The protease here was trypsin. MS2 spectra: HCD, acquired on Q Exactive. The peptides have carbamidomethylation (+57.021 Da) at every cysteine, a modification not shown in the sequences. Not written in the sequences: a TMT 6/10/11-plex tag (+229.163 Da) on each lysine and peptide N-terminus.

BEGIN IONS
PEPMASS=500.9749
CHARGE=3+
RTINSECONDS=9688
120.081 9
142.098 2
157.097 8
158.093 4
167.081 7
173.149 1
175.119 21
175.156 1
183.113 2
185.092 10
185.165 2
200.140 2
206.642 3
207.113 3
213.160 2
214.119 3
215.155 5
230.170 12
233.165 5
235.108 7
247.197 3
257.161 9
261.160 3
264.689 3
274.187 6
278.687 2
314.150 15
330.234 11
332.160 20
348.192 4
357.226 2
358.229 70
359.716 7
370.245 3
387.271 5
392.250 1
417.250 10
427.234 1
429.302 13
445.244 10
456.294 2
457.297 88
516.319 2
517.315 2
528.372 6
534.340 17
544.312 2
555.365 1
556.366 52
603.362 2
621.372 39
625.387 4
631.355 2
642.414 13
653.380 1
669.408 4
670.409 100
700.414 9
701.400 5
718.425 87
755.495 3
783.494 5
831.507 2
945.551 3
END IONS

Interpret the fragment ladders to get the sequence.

The precursor at m/z 500.9749 with charge 3+ has a neutral mass of 1499.903 Da.

y series, C-terminal residue first, counted from water plus a proton (19.018):
y1 175.119: +156.101 = R
y2 274.187: +99.068 = V
y3 387.271: +113.084 = L/I
y4 534.340: +147.069 = F
y5 621.372: +87.032 = S
y6 718.425: +97.053 = P
y7 831.507: +113.082 = L/I
y8 945.551: +114.044 = N
Interval from the last y ion to the full peptide (MH+): 555.36 = an unresolved gap

b series, read from the N-terminus, starting from a proton (1.007):
b1 358.229: +357.222 = Q with the terminal +229.16
b2 457.297: +99.068 = V
b3 556.366: +99.069 = V
b4 670.409: +114.043 = N
b5 783.494: +113.085 = L/I

The peptide that matches is QVVNIPSFIVR, with a calculated mass of 1499.903 Da. Note that the steps do not separate L from I.

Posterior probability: 0.99
Matched peaks: immonium F = 120.081 | int PS-CO = 157.097 | y1-NH3 = 158.093 | int PS-H2O = 167.081 | y1 = 175.119 | int PS = 185.092 | int IV-CO = 185.165 | int SF-CO = 207.113 | int IV = 213.160 | int VN = 214.119 | whole tag = 230.170 | int FI-CO = 233.165 | int SF = 235.108 | y2-NH3 = 257.161 | int FI = 261.160 | y2 = 274.187 | int PSF-H2O = 314.150 | a1 = 330.234 | int PSF = 332.160 | int SFI = 348.192 | b1 = 358.229 | y6²⁺ = 359.716 | y3-NH3 = 370.245 | y3 = 387.271 | a2 = 429.302 | int IPSF = 445.244 | b2 = 457.297 | y4-NH3 = 517.315 | a3 = 528.372 | y4 = 534.340 | int PSFIV = 544.312 | b3 = 556.366 | y5-H2O = 603.362 | y5 = 621.372 | a4 = 642.414 | b4-NH3 = 653.380 | b4 = 670.409 | y6-H2O = 700.414 | y6-NH3 = 701.400 | y6 = 718.425 | a5 = 755.495 | b5 = 783.494 | y7 = 831.507 | y8 = 945.551